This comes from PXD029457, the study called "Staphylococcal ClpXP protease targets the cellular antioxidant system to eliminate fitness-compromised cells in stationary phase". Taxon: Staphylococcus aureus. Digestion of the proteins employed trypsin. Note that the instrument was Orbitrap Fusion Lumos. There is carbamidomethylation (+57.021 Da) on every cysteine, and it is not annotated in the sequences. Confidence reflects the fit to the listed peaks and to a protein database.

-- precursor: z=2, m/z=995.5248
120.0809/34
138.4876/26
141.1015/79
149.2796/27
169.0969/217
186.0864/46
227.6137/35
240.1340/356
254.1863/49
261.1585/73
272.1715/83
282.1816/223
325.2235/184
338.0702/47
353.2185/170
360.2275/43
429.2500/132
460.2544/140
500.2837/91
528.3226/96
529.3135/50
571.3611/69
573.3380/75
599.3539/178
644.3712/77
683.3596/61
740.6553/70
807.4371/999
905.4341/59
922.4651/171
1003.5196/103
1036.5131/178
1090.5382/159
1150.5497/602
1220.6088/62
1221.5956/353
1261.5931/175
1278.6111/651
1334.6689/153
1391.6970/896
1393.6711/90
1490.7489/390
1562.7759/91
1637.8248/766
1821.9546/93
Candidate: APAIFVIQNNN(+0.98)YAISTPR (99%)
Formula: C90H140N24O27
Calculated mass: 1989.0320 Da
Bond coverage: 14 of 17
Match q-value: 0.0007
Source protein: Pyruvate dehydrogenase E1 component subunit alpha (pdhA, P60089)
Taxon: Staphylococcus aureus
Labelled peaks:
ion	m/z
y7	807.4371
y12	1391.6970
y14	1637.8248
y11	1278.6111
y10	1150.5497
y13	1490.7489
b3	240.1340
int PAI	282.1816
b2	169.0969
a4	325.2235
b6	599.3539
y9	1036.5131
y11-NH3	1261.5931
y8	922.4651
b4	353.2185
y4	460.2544
int PAIF	429.2500
y16	1821.9546
b5	500.2837
y2	272.1715
a2	141.1015
y6	644.3712
y5	573.3380
int IF	261.1585
a6	571.3611
y8-NH3	905.4341
int IFV	360.2275
immonium F	120.0809